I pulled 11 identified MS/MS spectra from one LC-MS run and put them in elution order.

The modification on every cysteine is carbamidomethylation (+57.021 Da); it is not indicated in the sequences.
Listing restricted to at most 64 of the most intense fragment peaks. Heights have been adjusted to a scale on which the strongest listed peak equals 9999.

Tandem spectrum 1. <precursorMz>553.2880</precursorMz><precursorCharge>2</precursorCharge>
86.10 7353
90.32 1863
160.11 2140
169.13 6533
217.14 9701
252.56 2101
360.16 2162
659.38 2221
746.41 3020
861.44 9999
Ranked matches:
1. IMDSAGRVEK [0.90]
Elemental formula: C45H80N14O16S
Assignments:
- 86.10: L/I immonium
- 217.14: a2
- 360.16: b3
- 659.38: y6
- 746.41: y7
- 861.44: y8

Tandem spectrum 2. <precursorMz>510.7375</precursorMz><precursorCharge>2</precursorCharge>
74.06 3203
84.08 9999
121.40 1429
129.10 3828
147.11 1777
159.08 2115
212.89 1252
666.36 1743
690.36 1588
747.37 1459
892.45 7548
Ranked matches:
1. TGDGPM(+15.99)EAVK [0.90]
Elemental formula: C41H69N11O17S
Assignments:
- 74.06: a1
- 84.08: K-NH3 immonium
- 129.10: y1-H2O
- 147.11: y1
- 159.08: b2
- 690.36: y6
- 747.37: y7

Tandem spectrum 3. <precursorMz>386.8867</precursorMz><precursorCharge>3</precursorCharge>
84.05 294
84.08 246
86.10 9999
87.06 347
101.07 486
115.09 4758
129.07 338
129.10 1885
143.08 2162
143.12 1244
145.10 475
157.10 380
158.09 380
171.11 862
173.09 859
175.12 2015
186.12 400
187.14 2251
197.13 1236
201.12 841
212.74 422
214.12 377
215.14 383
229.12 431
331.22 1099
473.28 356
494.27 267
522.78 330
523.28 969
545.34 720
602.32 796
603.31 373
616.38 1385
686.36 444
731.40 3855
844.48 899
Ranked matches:
1. AAATIDALREK [0.99]
Elemental formula: C49H87N15O17
Assignments:
- 84.05: E-H2O immonium
- 84.08: K-NH3 immonium
- 86.10: L/I immonium
- 115.09: a2
- 129.10: y1-H2O
- 143.08: b2
- 145.10: internal AT-CO
- 173.09: internal AT
- 186.12: a3
- 187.14: internal TI-CO
- 197.13: internal TI-H2O
- 201.12: internal ID-CO
- 214.12: b3
- 215.14: internal TI
- 229.12: internal ID
- 473.28: y8^2+
- 545.34: y4
- 616.38: y5
- 731.40: y6
- 844.48: y7

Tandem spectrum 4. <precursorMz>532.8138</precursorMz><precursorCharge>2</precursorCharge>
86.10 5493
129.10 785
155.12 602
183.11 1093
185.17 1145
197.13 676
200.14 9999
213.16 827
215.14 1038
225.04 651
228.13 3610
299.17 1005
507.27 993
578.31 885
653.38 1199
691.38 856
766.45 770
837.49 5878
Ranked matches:
1. NIALGQAHIK [0.90]
Elemental formula: C47H81N15O13
Assignments:
- 86.10: L/I immonium
- 129.10: y1-H2O
- 200.14: a2
- 228.13: b2
- 299.17: b3
- 653.38: y6
- 766.45: y7
- 837.49: y8

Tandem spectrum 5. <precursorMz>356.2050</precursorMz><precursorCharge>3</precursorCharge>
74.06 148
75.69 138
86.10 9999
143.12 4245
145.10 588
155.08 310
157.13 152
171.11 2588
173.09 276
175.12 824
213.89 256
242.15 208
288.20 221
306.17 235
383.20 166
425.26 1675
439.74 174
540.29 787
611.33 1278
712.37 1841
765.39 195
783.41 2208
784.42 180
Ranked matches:
1. IGLATADHIR [0.99]
Elemental formula: C46H79N15O14
Assignments:
- 74.06: T immonium
- 86.10: L/I immonium
- 143.12: a2
- 145.10: internal AT-CO
- 155.08: internal AT-H2O
- 171.11: b2
- 173.09: internal AT
- 175.12: y1
- 242.15: internal GLA
- 288.20: y2
- 306.17: y5^2+
- 383.20: y7-H2O^2+
- 425.26: y3
- 540.29: y4
- 611.33: y5
- 712.37: y6
- 783.41: y7

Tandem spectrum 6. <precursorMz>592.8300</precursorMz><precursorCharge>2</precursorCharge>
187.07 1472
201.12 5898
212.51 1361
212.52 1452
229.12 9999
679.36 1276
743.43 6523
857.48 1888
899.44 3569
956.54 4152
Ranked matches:
1. VEVNPLTGIDK [0.90]
Elemental formula: C52H89N13O18
Assignments:
- 201.12: a2
- 229.12: b2
- 743.43: y7
- 857.48: y8
- 956.54: y9

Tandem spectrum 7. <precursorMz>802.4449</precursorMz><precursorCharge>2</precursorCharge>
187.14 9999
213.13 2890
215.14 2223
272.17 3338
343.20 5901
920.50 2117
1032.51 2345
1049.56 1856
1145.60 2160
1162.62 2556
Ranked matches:
1. TIGAVLEETVYRPR [0.90]
Elemental formula: C71H118N20O22
Assignments:
- 187.14: a2
- 215.14: b2
- 343.20: b4
- 920.50: y7
- 1032.51: y8-NH3
- 1049.56: y8
- 1145.60: y9-NH3
- 1162.62: y9

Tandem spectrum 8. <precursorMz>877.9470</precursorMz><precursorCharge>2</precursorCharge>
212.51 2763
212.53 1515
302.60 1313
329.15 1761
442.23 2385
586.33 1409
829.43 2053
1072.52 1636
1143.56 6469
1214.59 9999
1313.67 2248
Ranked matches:
1. ALDAAVAAQDGWAATAPR [0.90]
Elemental formula: C76H119N23O25
Assignments:
- 442.23: b5
- 586.33: y6
- 829.43: y8
- 1072.52: y10
- 1143.56: y11
- 1214.59: y12
- 1313.67: y13

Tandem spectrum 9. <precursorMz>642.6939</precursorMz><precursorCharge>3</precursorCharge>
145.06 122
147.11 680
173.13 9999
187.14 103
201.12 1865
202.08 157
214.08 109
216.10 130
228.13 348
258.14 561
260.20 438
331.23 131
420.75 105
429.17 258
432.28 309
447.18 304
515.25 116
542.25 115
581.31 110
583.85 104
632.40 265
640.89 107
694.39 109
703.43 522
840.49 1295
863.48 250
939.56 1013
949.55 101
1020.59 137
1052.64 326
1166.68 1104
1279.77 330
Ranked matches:
1. SLGSSNTINIVHATVTALK [0.99]
Elemental formula: C83H144N24O28
Assignments:
- 145.06: internal GS
- 147.11: y1
- 173.13: a2
- 201.12: b2
- 202.08: internal SN
- 216.10: internal NT
- 228.13: internal IN
- 258.14: b3
- 260.20: y2
- 331.23: y3
- 420.75: y8^2+
- 432.28: y4
- 583.85: y11^2+
- 632.40: y6
- 703.43: y7
- 840.49: y8
- 863.48: y17^2+
- 939.56: y9
- 1052.64: y10
- 1166.68: y11
- 1279.77: y12

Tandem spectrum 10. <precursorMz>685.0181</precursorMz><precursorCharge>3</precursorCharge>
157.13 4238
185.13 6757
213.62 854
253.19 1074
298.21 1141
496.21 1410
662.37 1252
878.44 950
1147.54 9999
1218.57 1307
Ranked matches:
1. LALLGETHAPGDTDLSWTR [0.90]
Elemental formula: C90H141N25O30
Assignments:
- 157.13: a2
- 185.13: b2
- 298.21: b3
- 662.37: y5
- 878.44: y7
- 1147.54: y10

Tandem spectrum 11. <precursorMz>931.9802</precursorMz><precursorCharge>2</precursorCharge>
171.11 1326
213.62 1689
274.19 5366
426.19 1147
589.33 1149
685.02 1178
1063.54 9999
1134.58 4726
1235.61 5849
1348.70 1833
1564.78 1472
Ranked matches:
1. AVGASELTAPDYVSIDVR [0.90]
Elemental formula: C81H131N21O29
Assignments:
- 171.11: b2
- 274.19: y2
- 589.33: y5
- 1063.54: y9
- 1134.58: y10
- 1235.61: y11
- 1348.70: y12
- 1564.78: y14

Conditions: Sampled organism(s): Microbacterium sp. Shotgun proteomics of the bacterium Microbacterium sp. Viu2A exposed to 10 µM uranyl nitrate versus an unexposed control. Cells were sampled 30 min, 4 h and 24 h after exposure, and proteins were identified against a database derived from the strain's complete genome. Conditions of this sample: strain: Viu2A. The digestion used trypsin. Instrument: Q Exactive HF.